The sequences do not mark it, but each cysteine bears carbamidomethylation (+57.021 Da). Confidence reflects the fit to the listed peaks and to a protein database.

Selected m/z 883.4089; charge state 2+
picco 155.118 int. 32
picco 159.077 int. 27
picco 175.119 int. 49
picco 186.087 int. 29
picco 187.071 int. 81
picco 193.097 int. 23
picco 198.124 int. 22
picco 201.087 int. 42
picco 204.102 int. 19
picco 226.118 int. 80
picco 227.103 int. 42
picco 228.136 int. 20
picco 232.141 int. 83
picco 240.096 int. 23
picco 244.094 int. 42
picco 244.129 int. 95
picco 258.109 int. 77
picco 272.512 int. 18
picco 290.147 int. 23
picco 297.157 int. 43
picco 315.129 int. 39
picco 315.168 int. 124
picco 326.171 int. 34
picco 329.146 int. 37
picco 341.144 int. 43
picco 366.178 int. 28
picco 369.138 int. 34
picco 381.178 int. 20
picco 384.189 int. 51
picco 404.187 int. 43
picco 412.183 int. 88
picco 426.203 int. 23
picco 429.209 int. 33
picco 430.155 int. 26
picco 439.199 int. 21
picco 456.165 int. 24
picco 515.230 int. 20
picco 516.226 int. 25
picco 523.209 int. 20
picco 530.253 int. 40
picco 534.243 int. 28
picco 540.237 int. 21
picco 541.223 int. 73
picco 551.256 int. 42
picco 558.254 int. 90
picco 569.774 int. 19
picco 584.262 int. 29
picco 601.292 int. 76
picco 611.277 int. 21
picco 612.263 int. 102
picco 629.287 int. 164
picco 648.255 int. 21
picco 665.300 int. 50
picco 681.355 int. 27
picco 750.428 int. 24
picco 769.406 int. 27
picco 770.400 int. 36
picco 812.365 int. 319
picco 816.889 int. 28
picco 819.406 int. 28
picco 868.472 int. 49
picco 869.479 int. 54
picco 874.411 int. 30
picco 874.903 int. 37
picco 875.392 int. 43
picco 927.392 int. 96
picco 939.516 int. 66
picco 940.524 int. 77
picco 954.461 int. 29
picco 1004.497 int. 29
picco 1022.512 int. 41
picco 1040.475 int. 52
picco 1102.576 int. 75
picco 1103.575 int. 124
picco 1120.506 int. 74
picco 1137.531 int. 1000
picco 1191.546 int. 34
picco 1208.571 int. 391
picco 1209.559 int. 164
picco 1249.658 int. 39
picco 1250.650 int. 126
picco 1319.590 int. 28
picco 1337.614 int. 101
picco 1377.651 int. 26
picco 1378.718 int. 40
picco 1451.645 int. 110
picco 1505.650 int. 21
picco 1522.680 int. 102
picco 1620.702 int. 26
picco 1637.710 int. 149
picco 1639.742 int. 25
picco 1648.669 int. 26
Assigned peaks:
1137.531 → y9
1208.571 → y10
812.365 → y6
629.287 → b6
1637.710 → y14
315.168 → b3
1451.645 → y12
1522.680 → y13
612.263 → b6-NH3
1337.614 → y11
927.392 → y7
244.129 → b2
558.254 → b5
412.183 → b4-NH3
187.071 → DA internal
226.118 → b2-H2O
601.292 → a6
1120.506 → y9-NH3
541.223 → b5-NH3
1040.475 → y8
665.300 → y5
297.157 → b3-H2O
201.087 → EA internal
244.094 → NE internal
227.103 → b2-NH3
551.256 → y4
530.253 → a5
315.129 → ANE internal
874.903 → precursor-NH3²⁺
326.171 → PLD internal
1191.546 → y10-NH3
429.209 → b4
874.411 → precursor-H2O²⁺
954.461 → b9
186.087 → AN internal
1319.590 → y11-H2O
816.889 → b14²⁺
159.077 → DA-CO internal
430.155 → DANE internal
1620.702 → y14-NH3
290.147 → y2
611.277 → b6-H2O
1505.650 → y13-NH3
540.237 → b5-H2O
Sequences that fit:
* KDANEAPLDFNNFRD, 0.99
Modified residues: none; Mass error: -2.0 ppm; Matched intensity: 68%; Backbone bonds with an ion: 13 of 14; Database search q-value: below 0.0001; Protein match: Nucleotide-binding protein Rmet_2899 (Rmet_2899, Q1LJA4); Residues the ladder does not order: N12-F13

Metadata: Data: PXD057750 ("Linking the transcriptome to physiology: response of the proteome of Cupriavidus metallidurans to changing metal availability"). The material is from Cupriavidus metallidurans CH34. Recorded for this sample: medium: Tris-buffered mineral salt medium with sodium gluconate. The peptides result from digestion with trypsin. Fragmentation: HCD; instrument: Orbitrap Exploris 480.